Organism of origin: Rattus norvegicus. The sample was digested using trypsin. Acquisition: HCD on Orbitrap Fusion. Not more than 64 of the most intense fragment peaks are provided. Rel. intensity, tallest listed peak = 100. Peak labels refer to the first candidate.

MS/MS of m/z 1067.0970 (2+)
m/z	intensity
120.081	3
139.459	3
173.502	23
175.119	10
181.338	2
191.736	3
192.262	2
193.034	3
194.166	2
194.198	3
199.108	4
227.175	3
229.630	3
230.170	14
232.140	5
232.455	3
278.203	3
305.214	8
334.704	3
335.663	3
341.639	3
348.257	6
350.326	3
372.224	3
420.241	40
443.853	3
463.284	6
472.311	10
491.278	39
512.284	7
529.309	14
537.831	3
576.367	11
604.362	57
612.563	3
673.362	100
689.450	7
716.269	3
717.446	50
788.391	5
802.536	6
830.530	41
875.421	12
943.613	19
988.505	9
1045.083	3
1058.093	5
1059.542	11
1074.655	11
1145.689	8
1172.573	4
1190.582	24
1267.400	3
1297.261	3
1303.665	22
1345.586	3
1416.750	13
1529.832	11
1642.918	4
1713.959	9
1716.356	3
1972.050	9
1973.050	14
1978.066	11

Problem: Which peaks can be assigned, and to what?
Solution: 175.119 is y1+ | 199.108 is internal PT | 227.175 is internal LL | 232.140 is y2+ | 305.214 is intact tag | 420.241 is b1+ | 463.284 is a2+ | 491.278 is b2+ | 512.284 is y5-NH3+ | 529.309 is y5+ | 576.367 is a3+ | 604.362 is b3+ | 673.362 is y7+ | 689.450 is a4+ | 717.446 is b4+ | 788.391 is y8+ | 802.536 is a5+ | 830.530 is b5+ | 875.421 is y9+ | 943.613 is b6+ | 988.505 is y10+ | 1058.093 is precursor-H2O++ | 1059.542 is y11+ | 1074.655 is b7+ | 1145.689 is b8+ | 1172.573 is y12-H2O+ | 1190.582 is y12+ | 1303.665 is y13+ | 1416.750 is y14+ | 1529.832 is y15+ | 1642.918 is y16+ | 1713.959 is y17+

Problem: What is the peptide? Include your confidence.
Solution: (tmtpro)-DALLLLMALSDGSPTVGR
Probability: 99%

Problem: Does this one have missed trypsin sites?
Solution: No missed cleavages.

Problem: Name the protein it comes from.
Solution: FHF complex subunit HOOK-interacting protein 1B (Fhip1b, Q66H54), residues 232 to 249.

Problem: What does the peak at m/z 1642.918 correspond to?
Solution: You are looking at y16+ at m/z 1642.918, which corresponds to the last 16 residues (LLLLMALSDGSPTVGR), charge 1+.